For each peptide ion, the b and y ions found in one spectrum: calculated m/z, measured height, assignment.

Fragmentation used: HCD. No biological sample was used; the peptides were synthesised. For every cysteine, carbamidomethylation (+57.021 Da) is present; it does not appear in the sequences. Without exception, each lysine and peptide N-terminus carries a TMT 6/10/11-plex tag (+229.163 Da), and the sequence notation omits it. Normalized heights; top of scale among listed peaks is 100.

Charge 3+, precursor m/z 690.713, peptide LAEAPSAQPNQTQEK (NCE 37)
343.254	17	b1
376.276	72	y1
414.291	14	b2
505.318	44	y2
537.293	10	y7^2
543.334	64	b3
614.371	100	b4
633.377	37	y3
734.425	44	y4
798.456	32	b6
862.483	13	y5
869.493	21	b7
976.526	11	y6
997.552	33	b8
1073.579	32	y7

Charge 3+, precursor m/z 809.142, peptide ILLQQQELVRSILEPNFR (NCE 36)
175.119	33	y1
343.254	42	b1
456.338	33	b2
533.283	100	y4
569.422	33	b3
662.326	8	y5
672.393	25	y11^2
697.481	25	b4
725.951	17	b10^2
769.467	8	b11^2
775.410	17	y6
825.540	17	b5
826.009	17	b12^2
882.551	25	b13^2
888.494	8	y7
929.003	17	y15^2
947.072	75	b14^2
975.526	25	y8
985.545	25	y16^2
1042.087	50	y17^2
1052.620	17	b16^2
1082.641	17	b7
1126.154	8	b17^2

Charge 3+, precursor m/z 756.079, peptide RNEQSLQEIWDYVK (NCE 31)
315.182	2	b3^2
376.276	24	y1
379.211	1	b4^2
422.727	3	b5^2
470.260	2	y5^2
475.344	23	y2
479.269	4	b6^2
543.299	20	b7^2
607.820	100	b8^2
629.357	2	b3
638.407	42	y3
655.353	1	y8^2
664.362	64	b9^2
753.434	56	y4
757.415	21	b4
814.915	64	b11^2
844.447	2	b5
896.447	14	b12^2
939.514	61	y5
945.981	7	b13^2
957.531	6	b6
1052.598	11	y6
1085.590	4	b7
1181.640	6	y7
1214.633	16	b8
1309.699	3	y8
1327.717	12	b9

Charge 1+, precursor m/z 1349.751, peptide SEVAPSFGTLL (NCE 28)
317.202	2	b1
446.245	13	b2
545.313	34	b3
550.324	2	y5
616.350	100	b4
713.403	5	b5
734.408	35	y7
800.435	12	b6
805.445	13	y8
904.514	1	y9
947.504	21	b7
1004.525	12	b8
1033.556	1	y10
1105.573	21	b9
1218.657	29	b10

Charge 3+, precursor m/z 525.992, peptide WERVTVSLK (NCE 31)
288.700	2	y3^2
351.200	48	b3^2
376.276	77	y1
400.734	7	b4^2
416.250	7	b1
451.258	14	b5^2
489.360	37	y2
500.793	15	b6^2
516.342	42	y7^2
544.309	14	b7^2
545.292	21	b2
576.392	100	y3
580.864	10	y8^2
600.851	14	b8^2
675.460	36	y4
776.508	25	y5
875.576	19	y6
1200.694	3	b8

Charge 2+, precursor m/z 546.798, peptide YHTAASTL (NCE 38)
132.102	19	y1
233.150	44	y2
320.182	4	y3
351.692	100	b4^2
387.211	82	b5^2
393.234	32	b1
430.727	19	b6^2
530.292	68	b2
631.340	32	b3
702.377	49	b4
773.414	36	b5
860.446	8	b6

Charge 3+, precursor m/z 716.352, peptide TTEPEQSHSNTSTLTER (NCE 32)
175.119	26	y1
304.162	3	y2
331.218	5	b1
405.209	8	y3
432.266	5	b2
518.293	7	y4
561.308	73	b3
570.280	25	b8^2
573.281	45	y10^2
613.796	30	b9^2
616.797	16	y11^2
619.341	10	y5
658.361	3	b4
670.818	13	b10^2
680.826	13	y12^2
706.373	24	y6
721.341	9	b11^2
745.348	2	y13^2
764.857	4	b12^2
787.404	45	b5
793.874	32	y14^2
807.421	26	y7
815.381	3	b13^2
871.923	2	b14^2
908.919	4	y16^2
915.462	33	b6
921.464	47	y8
922.447	23	b15^2
986.969	9	b16^2
1002.494	54	b7
1008.496	100	y9
1145.555	20	y10
1232.587	17	y11
1360.645	2	y12